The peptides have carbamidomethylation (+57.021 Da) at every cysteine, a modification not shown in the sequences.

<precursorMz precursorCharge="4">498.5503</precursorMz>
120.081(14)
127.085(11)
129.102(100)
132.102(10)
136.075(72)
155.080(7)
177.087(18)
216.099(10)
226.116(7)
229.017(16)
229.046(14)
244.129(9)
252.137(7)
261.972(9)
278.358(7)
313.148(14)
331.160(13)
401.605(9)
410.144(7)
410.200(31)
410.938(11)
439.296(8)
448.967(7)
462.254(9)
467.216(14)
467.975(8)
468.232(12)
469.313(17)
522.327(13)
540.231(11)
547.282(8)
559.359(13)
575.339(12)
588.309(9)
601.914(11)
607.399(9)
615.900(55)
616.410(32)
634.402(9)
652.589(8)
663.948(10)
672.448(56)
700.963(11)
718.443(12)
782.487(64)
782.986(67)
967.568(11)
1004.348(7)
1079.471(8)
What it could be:
1. KAIGVKPPRGILLYGPPGTG | 0.90
Formula: C93H155N25O23 | Calculated mass: 1990.1728 Da | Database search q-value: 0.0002 | From protein: Transitional endoplasmic reticulum ATPase (VCP, P55072) | Location: 231-250 | Species: Homo sapiens | Precursor neutral mass: 1990.172 Da | Residues the ladder does not order: K1-V5, K6-I11, Y14-G15, P17-G18, T19-G20
Peak annotations:
  127.09 GP-CO internal
  136.08 Y immonium
  155.08 GP internal
  177.09 y2
  216.10 y3-H2O
  313.15 y4-H2O
  331.16 y4
  410.20 y5-H2O
  410.94 b12+++
  467.22 y6-H2O
  469.31 b5
  559.36 b11++
  607.40 b12-NH3++
  615.90 b12++
  634.40 PPRGIL internal
  672.45 b13++
  782.49 b15++
  782.99 b15++ iso1

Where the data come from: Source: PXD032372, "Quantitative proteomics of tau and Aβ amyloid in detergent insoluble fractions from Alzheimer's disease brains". This one is from Homo sapiens. Sample details: material: frontal cortex; clinical group: Alzheimer's disease. The peptides result from digestion with Lys-N. Instrument used: Orbitrap Eclipse. Fragmentation used: HCD.